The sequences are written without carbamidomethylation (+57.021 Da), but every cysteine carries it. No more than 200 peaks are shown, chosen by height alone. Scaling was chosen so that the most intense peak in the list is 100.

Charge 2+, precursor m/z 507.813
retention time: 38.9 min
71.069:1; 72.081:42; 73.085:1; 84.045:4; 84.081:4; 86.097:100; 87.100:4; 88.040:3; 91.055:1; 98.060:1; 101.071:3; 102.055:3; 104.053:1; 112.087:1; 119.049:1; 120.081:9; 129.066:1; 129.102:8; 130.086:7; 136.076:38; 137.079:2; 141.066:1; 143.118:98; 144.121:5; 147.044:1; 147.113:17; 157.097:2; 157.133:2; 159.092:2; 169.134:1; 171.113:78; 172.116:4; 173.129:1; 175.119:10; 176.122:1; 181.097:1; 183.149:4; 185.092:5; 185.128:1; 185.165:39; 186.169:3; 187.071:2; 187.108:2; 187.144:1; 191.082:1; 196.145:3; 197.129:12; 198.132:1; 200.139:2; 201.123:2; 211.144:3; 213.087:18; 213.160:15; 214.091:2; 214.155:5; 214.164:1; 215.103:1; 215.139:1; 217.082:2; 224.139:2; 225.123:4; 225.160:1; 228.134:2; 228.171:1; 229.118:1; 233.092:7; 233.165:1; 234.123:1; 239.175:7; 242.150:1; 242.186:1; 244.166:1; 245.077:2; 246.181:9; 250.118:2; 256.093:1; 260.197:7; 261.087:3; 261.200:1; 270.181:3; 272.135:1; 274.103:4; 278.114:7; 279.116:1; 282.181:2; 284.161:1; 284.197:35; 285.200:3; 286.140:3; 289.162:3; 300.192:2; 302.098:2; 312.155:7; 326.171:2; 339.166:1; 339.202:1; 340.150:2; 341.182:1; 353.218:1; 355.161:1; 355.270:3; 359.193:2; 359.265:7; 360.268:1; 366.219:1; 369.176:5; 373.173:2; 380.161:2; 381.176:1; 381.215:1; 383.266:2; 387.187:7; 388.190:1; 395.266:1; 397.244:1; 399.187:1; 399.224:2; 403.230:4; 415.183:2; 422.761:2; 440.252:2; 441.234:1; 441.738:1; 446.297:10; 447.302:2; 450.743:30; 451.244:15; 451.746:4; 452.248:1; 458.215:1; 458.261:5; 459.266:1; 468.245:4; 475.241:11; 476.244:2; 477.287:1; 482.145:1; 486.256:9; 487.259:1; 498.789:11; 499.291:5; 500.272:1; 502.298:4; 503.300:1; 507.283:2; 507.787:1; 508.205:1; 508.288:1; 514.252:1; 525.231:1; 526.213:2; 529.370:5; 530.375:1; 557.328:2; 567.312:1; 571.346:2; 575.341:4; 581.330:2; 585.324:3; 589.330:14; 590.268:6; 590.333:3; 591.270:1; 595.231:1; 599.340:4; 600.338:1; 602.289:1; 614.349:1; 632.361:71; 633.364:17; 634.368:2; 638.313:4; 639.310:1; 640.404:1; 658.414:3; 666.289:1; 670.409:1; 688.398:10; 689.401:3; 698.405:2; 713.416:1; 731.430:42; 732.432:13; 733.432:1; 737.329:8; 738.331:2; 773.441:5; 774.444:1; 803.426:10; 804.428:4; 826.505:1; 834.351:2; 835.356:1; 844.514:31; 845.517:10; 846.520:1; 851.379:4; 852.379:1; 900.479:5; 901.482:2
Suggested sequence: AVLVGESLVK (99%)
Mods: none; Intensity explained: 61%; Backbone bonds with an ion: 8 of 9; Source protein: Indole-3-glycerol phosphate synthase (trpC, Q55508); Neutral mass: 1013.611 Da
Peak assignments:
72.081: imm V
73.085: imm V M+1
84.045: imm E-H2O
84.081: imm K-NH3
86.097: imm L/I
87.100: imm L/I M+1
102.055: imm E
129.102: y1-H2O
130.086: y1-NH3
143.118: a2
144.121: a2 M+1
147.113: y1
157.097: int. VG
171.113: b2
172.116: b2 M+1
173.129: int. SL-CO
185.165: int. VL-CO
186.169: int. VL-CO M+1
187.071: int. GE
201.123: int. SL
213.160: int. VL
214.164: int. VL M+1
217.082: int. ES
228.171: y2-H2O
246.181: y2
256.093: int. GES-H2O
270.181: int. LVG
274.103: int. GES
282.181: int. SLV-H2O
284.197: b3
285.200: b3 M+1
286.140: int. VGE
300.192: int. SLV
355.270: a4
359.265: y3
360.268: y3 M+1
366.219: y7²⁺
373.173: int. VGES
383.266: b4
387.187: int. GESL
388.190: int. GESL M+1
399.224: int. LVGE
422.761: y8²⁺
446.297: y4
447.302: y4 M+1
557.328: y5-H2O
575.341: y5
614.349: y6-H2O
632.361: y6
633.364: y6 M+1
634.368: y6 M+2
713.416: y7-H2O
731.430: y7
732.432: y7 M+1
733.432: y7 M+2
826.505: y8-H2O
844.514: y8
845.517: y8 M+1
846.520: y8 M+2

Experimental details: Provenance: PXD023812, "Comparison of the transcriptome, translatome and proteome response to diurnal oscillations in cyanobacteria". Origin (species): Synechocystis sp. PCC 6803 substr. GT-I. Sample details: strain: PCC 6803 substrain GT-I; material: cells; medium: BG-11; setting: turbidostat photobioreactor, artificial day-night light regime, 7% CO2. Proteolytic enzyme: trypsin. The fragmentation method was HCD, and the measurements were made on Q Exactive HF.